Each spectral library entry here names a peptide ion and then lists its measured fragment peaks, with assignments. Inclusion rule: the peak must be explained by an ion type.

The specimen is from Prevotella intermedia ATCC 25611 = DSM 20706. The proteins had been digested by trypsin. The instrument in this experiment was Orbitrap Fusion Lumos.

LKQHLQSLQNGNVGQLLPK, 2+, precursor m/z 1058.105
peak 110.0709 I=77 <H immonium>, peak 129.1019 I=200 <y1-18>, peak 147.1126 I=183 <y1>, peak 186.0871 I=118 <int. GQ>, peak 226.1548 I=153 <y2-18>,
peak 242.1490 I=56 <int. LQ>, peak 244.1655 I=999 <y2>, peak 266.1257 I=77 <int. QH>, peak 299.1718 I=146 <int. GQL>, peak 357.2490 I=191 <y3>,
peak 370.2448 I=101 <b3>, peak 379.2086 I=220 <int. QHL>, peak 479.3081 I=190 <a4>, peak 507.3056 I=93 <b4>, peak 592.3912 I=126 <a5>,
peak 620.3874 I=172 <b5>, peak 655.4156 I=134 <y6>, peak 681.3674 I=215 <b12^2>, peak 722.3882 I=147 <b13-17^2>, peak 730.9011 I=167 <b13^2>,
peak 748.4458 I=142 <b6>, peak 759.4125 I=195 <b14^2>, peak 814.9323 I=155 <b15-17^2>, peak 823.4449 I=163 <b15^2>, peak 835.4768 I=92 <b7>,
peak 871.4781 I=113 <b16-17^2>, peak 873.4874 I=75 <y16^2>, peak 879.9822 I=254 <b16^2>, peak 925.5449 I=67 <y9>, peak 936.5237 I=189 <b17^2>,
peak 948.5621 I=167 <b8>, peak 1039.5801 I=122 <y10>, peak 1076.6245 I=170 <b9>, peak 1167.6406 I=123 <y11>, peak 1361.7302 I=171 <b12>,
peak 1367.7592 I=149 <y13>, peak 1460.7941 I=135 <b13>, peak 1478.8046 I=88 <y14-17>, peak 1495.8240 I=147 <y14>, peak 1608.8914 I=128 <y15>,
peak 1645.8689 I=81 <b15>, peak 1758.9601 I=131 <b16>, peak 1872.0405 I=187 <b17>
How sure: 0.99

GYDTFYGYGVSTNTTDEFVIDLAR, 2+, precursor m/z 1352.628
peak 120.0808 I=38 <F immonium>, peak 136.0756 I=366 <Y immonium>, peak 175.1188 I=245 <y1>, peak 216.0974 I=72 <int. TN>, peak 217.0818 I=123 <int. DT>,
peak 221.0923 I=139 <b2>, peak 246.1569 I=87 <y2>, peak 249.1231 I=70 <int. TF>, peak 278.1142 I=67 <int. GYG>, peak 336.1189 I=125 <b3>,
peak 359.2404 I=642 <y3>, peak 419.1566 I=136 <b4-18>, peak 437.1664 I=135 <b4>, peak 457.2416 I=152 <y4-17>, peak 474.2677 I=243 <y4>,
peak 566.2241 I=130 <b5-18>, peak 584.2339 I=125 <b5>, peak 587.3511 I=231 <y5>, peak 686.4194 I=166 <y6>, peak 729.2841 I=77 <b6-18>,
peak 786.3125 I=110 <b7-18>, peak 804.3204 I=86 <b7>, peak 833.4893 I=290 <y7>, peak 962.5322 I=419 <y8>, peak 1077.5588 I=171 <y9>,
peak 1178.6030 I=218 <y10>, peak 1279.6514 I=298 <y11>, peak 1393.6935 I=240 <y12>, peak 1494.7429 I=259 <y13>, peak 1564.7482 I=96 <y14-17>,
peak 1581.7738 I=999 <y14>, peak 1680.8464 I=159 <y15>, peak 1737.8634 I=752 <y16>, peak 1900.9181 I=139 <y17>, peak 1957.9492 I=427 <y18>
How sure: 0.99

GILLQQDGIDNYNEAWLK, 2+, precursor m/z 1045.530
peak 129.1022 I=54 <y1-18>, peak 130.0862 I=41 <y1-17>, peak 143.1179 I=169 <a2>, peak 147.1129 I=114 <y1>, peak 159.0918 I=109 <W immonium>,
peak 171.1129 I=348 <b2>, peak 199.1807 I=125 <int. IL-28>, peak 227.1757 I=119 <int. IL>, peak 242.1503 I=154 <int. LQ>, peak 242.1867 I=27 <y2-18>,
peak 244.0932 I=46 <int. QD>, peak 257.1250 I=71 <int. QQ>, peak 258.1245 I=47 <int. AW>, peak 260.1973 I=201 <y2>, peak 284.1975 I=999 <b3>,
peak 286.1404 I=25 <int. DGI>, peak 315.1304 I=63 <int. NEA>, peak 355.2347 I=83 <int. LLQ>, peak 369.2868 I=70 <a4>, peak 370.2091 I=35 <int. LQQ>,
peak 372.1522 I=55 <int. QQD>, peak 397.2820 I=149 <b4>, peak 446.2773 I=279 <y3>, peak 478.1945 I=23 <int. YNEA>, peak 485.2369 I=31 <int. LQQD>,
peak 497.3458 I=54 <a5>, peak 501.2102 I=33 <int. NEAW>, peak 508.3147 I=24 <b5-17>, peak 517.3145 I=244 <y4>, peak 525.3411 I=46 <b5>,
peak 628.3469 I=32 <y5-18>, peak 646.3572 I=112 <y5>, peak 760.4007 I=210 <y6>, peak 838.3907 I=57 <y14-18^2>, peak 923.4637 I=128 <y7>,
peak 1020.4824 I=26 <y8-17>, peak 1037.5072 I=221 <y8>, peak 1135.5081 I=38 <y9-17>, peak 1152.5341 I=373 <y9>, peak 1265.6184 I=44 <y10>,
peak 1322.6393 I=283 <y11>, peak 1420.6426 I=42 <y12-17>, peak 1437.6661 I=257 <y12>, peak 1547.7106 I=52 <y13-18>, peak 1548.7013 I=192 <y13-17>,
peak 1565.7238 I=126 <y13>, peak 1675.7729 I=29 <y14-18>, peak 1676.7599 I=132 <y14-17>, peak 1693.7821 I=55 <y14>, peak 1806.8688 I=30 <y15>
How sure: 0.99

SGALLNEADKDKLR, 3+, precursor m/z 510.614
peak 117.0657 I=131 <a2>, peak 145.0606 I=350 <b2>, peak 157.1330 I=37 <int. AL-28>, peak 175.1192 I=49 <y1>, peak 185.1283 I=58 <int. AL>,
peak 199.1806 I=52 <int. LL-28>, peak 216.0980 I=404 <b3>, peak 227.1747 I=39 <int. LL>, peak 244.0928 I=45 <int. NE>, peak 301.1872 I=54 <a4>,
peak 315.1301 I=46 <int. NEA>, peak 329.1818 I=98 <b4>, peak 416.2989 I=137 <y3>, peak 423.2463 I=65 <y7^2>, peak 462.5976 I=62 <y12^3>,
peak 487.7666 I=74 <y8^2>, peak 531.3228 I=44 <y4>, peak 536.2770 I=128 <y9-17^2>, peak 544.7891 I=520 <y9^2>, peak 592.8176 I=89 <y10-17^2>,
peak 601.3306 I=999 <y10^2>, peak 657.8726 I=598 <y11^2>, peak 684.8819 I=42 <y12-17^2>, peak 693.3922 I=307 <y12^2>, peak 721.9023 I=195 <y13^2>,
peak 722.4045 I=203 <y13^2+i>, peak 774.4466 I=104 <y6>, peak 845.4844 I=164 <y7>, peak 974.5251 I=88 <y8>, peak 1088.5658 I=154 <y9>
How sure: 0.99

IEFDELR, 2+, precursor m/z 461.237
peak 84.0442 I=18 <E-18 immonium>, peak 86.0962 I=999 <L/I immonium>, peak 102.0548 I=68 <E immonium>, peak 112.0867 I=23 <R-17 immonium>, peak 120.0807 I=194 <F immonium>,
peak 129.1136 I=19 <R immonium>, peak 158.0923 I=44 <y1-17>, peak 175.1188 I=191 <y1>, peak 215.1389 I=587 <a2>, peak 235.1071 I=20 <int. FD-28>,
peak 243.1339 I=211 <b2>, peak 245.0763 I=39 <int. DE>, peak 263.1033 I=37 <int. FD>, peak 271.1768 I=36 <y2-17>, peak 288.2032 I=216 <y2>,
peak 392.1458 I=41 <int. EFD>, peak 399.2345 I=22 <y3-18>, peak 400.2188 I=19 <y3-17>, peak 417.2457 I=236 <y3>, peak 532.2719 I=164 <y4>,
peak 662.3129 I=18 <y5-17>, peak 679.3399 I=981 <y5>, peak 790.3718 I=97 <y6-18>, peak 808.3818 I=568 <y6>
How sure: 0.99

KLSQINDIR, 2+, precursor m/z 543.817
peak 84.0811 I=331 <K-17 immonium>, peak 86.0968 I=240 <L/I immonium>, peak 101.1076 I=81 <a1>, peak 175.1204 I=171 <y1>, peak 224.1769 I=81 <b2-18>,
peak 288.2053 I=999 <y2>, peak 517.2755 I=66 <y4>, peak 534.8178 I=66 <p-18^2>, peak 535.3086 I=215 <p-17^2>, peak 630.3630 I=159 <y5>,
peak 758.4230 I=112 <y6>, peak 782.4064 I=52 <b7-17>, peak 799.4370 I=353 <b7>, peak 845.4543 I=852 <y7>, peak 958.5399 I=397 <y8>
How sure: 0.99